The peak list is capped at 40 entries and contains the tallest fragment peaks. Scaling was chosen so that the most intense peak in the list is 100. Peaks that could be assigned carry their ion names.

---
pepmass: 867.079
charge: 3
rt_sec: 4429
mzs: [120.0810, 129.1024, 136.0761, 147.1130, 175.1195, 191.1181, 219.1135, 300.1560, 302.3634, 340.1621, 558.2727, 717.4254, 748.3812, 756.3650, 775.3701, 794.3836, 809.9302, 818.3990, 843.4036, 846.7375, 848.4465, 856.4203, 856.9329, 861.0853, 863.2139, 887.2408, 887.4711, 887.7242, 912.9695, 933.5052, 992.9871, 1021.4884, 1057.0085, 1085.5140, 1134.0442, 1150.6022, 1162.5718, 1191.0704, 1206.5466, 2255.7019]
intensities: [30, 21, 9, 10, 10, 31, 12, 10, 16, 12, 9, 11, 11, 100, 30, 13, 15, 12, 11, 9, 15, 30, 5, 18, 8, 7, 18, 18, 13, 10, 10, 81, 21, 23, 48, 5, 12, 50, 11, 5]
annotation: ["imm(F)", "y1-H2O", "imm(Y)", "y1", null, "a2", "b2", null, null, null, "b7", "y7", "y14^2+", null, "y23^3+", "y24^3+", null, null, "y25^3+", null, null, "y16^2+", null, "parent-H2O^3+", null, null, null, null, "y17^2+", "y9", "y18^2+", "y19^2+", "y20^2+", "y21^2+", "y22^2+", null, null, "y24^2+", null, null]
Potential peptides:
1) AFGGPGAGC[Carbamidomethyl]ISEGRAYDTDAGPVFVK: 0.99
Modified residues: carbamidomethylation on C9
Formula: C114H171N31O37S
Matched intensity: 63%
Backbone bonds with an ion: 14 of 25
Taxon: Homo sapiens
Precursor neutral mass: 2598.215 Da
Residues the ladder does not order: S11-E12, G13-D17, T18-D19, A20-V25

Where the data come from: Species: Homo sapiens. Sample details: material: cultured breast cancer cells. The protease here was trypsin. Frag. method: HCD.